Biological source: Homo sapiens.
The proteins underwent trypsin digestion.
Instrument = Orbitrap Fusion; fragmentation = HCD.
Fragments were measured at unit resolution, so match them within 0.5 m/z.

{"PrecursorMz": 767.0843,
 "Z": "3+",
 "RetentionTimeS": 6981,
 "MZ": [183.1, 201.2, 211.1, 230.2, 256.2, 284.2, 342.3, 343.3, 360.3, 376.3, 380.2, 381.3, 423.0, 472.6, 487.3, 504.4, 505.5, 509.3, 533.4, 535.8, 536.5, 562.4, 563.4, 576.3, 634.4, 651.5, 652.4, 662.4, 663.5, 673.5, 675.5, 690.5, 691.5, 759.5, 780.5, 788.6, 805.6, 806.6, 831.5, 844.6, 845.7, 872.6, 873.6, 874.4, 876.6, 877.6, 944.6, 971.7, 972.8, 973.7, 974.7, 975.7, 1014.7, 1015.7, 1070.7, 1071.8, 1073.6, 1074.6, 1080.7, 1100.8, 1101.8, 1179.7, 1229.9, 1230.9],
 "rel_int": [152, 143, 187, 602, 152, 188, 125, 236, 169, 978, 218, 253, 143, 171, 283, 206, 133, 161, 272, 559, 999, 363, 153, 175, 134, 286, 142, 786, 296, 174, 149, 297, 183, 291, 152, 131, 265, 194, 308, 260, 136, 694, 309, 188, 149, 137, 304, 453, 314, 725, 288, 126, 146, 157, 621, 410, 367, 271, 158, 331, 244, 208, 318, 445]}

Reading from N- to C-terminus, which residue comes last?
Lysine, written K.

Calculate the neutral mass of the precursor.
Taking the proton mass 1.00728 off the m/z and then multiplying by 3 gives 2298.231 Da.

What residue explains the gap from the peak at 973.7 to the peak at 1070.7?
The match is proline (P): gap 97.0, residue mass 97.1.

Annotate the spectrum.
- 376.3: y1 +K[TMT6plex]
- 562.4: y2 +W
- 690.5: y3 +Q
- 805.6: y4 +D
- 876.6: y5 +A
- 973.7: y6 +P
- 1070.7: y7 +P
- 535.8: y7^2
- 343.3: b1 +[TMT6plex]-L
- 533.4: b2 +W[Trp->Kynurenin]
- 662.4: b3 +E
- 759.5: b4 +P
- 872.6: b5 +L
- 971.7: b6 +V
- 1100.8: b7 +E
- 1229.9: b8 +E
- 673.5: y3-17
- 634.4: a3
- 844.6: a5
- 563.4: y2 M+1
- 663.5: b3 M+1
- 873.6: b5 M+1
- 972.8: b6 M+1
- 974.7: y6 M+1
- 1071.8: y7 M+1
- 1101.8: b7 M+1

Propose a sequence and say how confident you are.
{"[TMT6plex]-LW[Trp->Kynurenin]EPLVEEPPADQWK[TMT6plex]": "highly likely, 90%"}

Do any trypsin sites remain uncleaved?
No, none.

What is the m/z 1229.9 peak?
The ion b8 accounts for m/z 1229.9: the first 8 residues (LWEPLVEE), charge 1+.

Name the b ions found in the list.
b1, b2, b3, b4, b5, b6, b7 and b8.

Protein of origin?
NADH dehydrogenase [ubiquinone] 1 alpha subcomplex subunit 5 (NDUFA5, Q16718), residues 99 to 113.